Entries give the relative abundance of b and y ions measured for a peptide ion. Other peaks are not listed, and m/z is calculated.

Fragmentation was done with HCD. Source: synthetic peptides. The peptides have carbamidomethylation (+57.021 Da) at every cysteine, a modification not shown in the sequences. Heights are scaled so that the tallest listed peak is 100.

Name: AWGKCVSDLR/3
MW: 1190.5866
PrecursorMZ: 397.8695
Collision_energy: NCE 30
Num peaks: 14
175.119 17 y1
258.124 10 b2
288.203 100 y2
375.184 2 y6++
403.230 14 y3
439.232 5 y7++
467.742 17 y8++
490.262 29 y4
560.782 5 y9++
589.330 25 y5
603.271 2 b5
749.361 65 y6
877.456 1 y7
934.477 6 y8

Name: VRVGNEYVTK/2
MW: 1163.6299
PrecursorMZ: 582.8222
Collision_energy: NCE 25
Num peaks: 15
147.113 37 y1
248.160 85 y2
256.177 5 b2
328.180 2 b6++
347.229 10 y3
409.711 15 b7++
459.246 8 b8++
509.769 20 b9++
510.292 12 y4
655.352 33 b6
810.399 3 y7
818.416 35 b7
909.468 15 y8
917.484 100 b8
1018.532 40 b9

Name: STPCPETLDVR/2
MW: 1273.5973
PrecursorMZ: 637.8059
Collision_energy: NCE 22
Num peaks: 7
189.087 3 b2
274.187 3 y2
446.170 2 b4
543.766 100 y9++
829.441 11 y7
989.472 1 y8
1086.525 7 y9

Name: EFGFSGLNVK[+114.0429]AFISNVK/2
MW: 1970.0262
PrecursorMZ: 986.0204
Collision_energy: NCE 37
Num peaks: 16
147.113 30 y1
246.181 23 y2
277.118 27 b2
334.140 34 b3
360.224 21 y3
447.256 100 y4
481.208 4 b4
560.340 46 y5
707.409 54 y6
778.446 67 y7
1020.584 49 y8
1119.652 20 y9
1233.695 24 y10
1346.779 6 y11
1403.801 9 y12
1490.833 8 y13

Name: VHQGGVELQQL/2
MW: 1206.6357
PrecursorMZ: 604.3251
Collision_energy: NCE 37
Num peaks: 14
132.102 18 y1
237.135 55 b2
260.160 18 y2
289.656 1 b6++
365.193 45 b3
388.219 3 y3
410.719 3 b8++
422.215 7 b4
479.236 34 b5
578.305 52 b6
707.347 100 b7
820.431 29 b8
948.490 12 b9
1076.548 1 b10